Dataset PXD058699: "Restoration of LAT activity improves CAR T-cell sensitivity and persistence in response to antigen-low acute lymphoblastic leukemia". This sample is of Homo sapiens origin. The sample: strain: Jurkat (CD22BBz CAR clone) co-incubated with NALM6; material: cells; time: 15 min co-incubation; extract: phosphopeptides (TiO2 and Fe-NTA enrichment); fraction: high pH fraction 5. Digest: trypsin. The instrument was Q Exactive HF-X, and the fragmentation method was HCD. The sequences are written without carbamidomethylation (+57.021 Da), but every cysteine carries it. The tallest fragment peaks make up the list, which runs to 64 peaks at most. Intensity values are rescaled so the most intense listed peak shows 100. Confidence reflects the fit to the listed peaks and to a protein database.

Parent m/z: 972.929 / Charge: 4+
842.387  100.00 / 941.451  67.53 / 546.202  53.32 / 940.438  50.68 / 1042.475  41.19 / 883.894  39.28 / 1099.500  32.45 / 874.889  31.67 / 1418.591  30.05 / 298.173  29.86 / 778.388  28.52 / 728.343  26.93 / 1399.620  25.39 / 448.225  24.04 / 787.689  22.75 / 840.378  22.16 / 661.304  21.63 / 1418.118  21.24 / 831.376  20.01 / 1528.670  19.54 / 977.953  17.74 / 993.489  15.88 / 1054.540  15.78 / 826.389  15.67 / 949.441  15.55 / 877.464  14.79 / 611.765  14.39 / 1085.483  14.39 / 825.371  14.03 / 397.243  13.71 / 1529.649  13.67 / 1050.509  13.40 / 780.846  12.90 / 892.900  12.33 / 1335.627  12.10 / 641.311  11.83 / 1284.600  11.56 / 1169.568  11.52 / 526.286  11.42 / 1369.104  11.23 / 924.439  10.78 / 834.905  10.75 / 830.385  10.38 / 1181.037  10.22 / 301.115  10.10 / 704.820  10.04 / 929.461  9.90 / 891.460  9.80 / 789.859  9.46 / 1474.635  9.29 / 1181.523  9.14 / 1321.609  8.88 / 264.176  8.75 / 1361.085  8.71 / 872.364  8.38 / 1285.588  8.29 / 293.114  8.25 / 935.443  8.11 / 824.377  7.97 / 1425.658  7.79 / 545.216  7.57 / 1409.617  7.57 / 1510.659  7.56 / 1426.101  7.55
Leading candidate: R(+6)TS(ph)DPSAAVNHVSSTTSLGENYEDDDLVNSDEVM(ox)K(+4)
How sure: 90%
Alternative assignments: R(+6)T(ph)SDPSAAVNHVSSTTSLGENYEDDDLVNSDEVM(ox)K(+4) 10%
The peaks do not settle the modification site.
Modifications: a heavy SILAC label on R1, phosphorylation on S3, oxidation on M34 and a SILAC label on K35
Cleavages seen: 24 of 34
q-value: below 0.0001
From protein: Atlastin-2 (ATL2, Q8NHH9)
Fragment annotation, assuming the first: y7+ = 842.387; y8+ = 941.451; b4+ = 546.202; b18-H2O++ = 940.438; b20++ = 1042.475; b17-H2O++ = 883.894; b21++ = 1099.500; y2+ = 298.173; y7-CH4SO+ = 778.388; y6+ = 728.343; y12+ = 1399.620; b4-H3PO4+ = 448.225; b22+++ = 787.689; b16-H2O++ = 840.378; b12++ = 661.304; y13+ = 1528.670; b19++ = 977.953; b20-H3PO4++ = 993.489; y9+ = 1054.540; b18++ = 949.441; b11++ = 611.765; b10+ = 1085.483; y3+ = 397.243; b21-H3PO4++ = 1050.509; b17++ = 892.900; y12-CH4SO+ = 1335.627; y5+ = 641.311; y11+ = 1284.600; y10+ = 1169.568; y4+ = 526.286; b26-H3PO4++ = 1369.104; b22++ = 1181.037; internal GEN = 301.115; b13++ = 704.820; b15-H2O++ = 789.859; b27++ = 1474.635; b12+ = 1321.609; b2+ = 264.176; b8+ = 872.364; internal YE = 293.114; y7-H2O+ = 824.377; y13-H2O+ = 1510.659